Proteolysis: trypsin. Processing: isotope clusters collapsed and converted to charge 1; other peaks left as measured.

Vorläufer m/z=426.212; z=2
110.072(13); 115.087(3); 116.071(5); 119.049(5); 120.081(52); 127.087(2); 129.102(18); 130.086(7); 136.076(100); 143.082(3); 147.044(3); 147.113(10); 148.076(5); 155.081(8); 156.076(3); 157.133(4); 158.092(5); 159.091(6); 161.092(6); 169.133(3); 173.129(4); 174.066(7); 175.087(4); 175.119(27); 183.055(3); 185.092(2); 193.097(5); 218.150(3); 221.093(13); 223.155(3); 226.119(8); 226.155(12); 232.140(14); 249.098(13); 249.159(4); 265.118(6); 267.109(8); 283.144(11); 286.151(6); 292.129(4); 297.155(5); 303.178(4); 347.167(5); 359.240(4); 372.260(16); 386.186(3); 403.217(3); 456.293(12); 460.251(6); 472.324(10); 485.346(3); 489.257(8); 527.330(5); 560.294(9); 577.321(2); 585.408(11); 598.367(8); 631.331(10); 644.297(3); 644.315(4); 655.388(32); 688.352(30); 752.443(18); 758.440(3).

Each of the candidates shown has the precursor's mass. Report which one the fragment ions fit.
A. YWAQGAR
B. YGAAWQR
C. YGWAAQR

Candidate B.

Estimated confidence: 0.99
Identified fragments:
m/z 136.076: Imm-Y
m/z 158.092: y1-NH3
m/z 159.091: Imm-W
m/z 175.119: y1
m/z 193.097: a2
m/z 221.093: b2
m/z 286.151: y2-NH3
m/z 292.129: b3
m/z 303.178: y2
m/z 489.257: y3
m/z 560.294: y4
m/z 631.331: y5
m/z 688.352: y6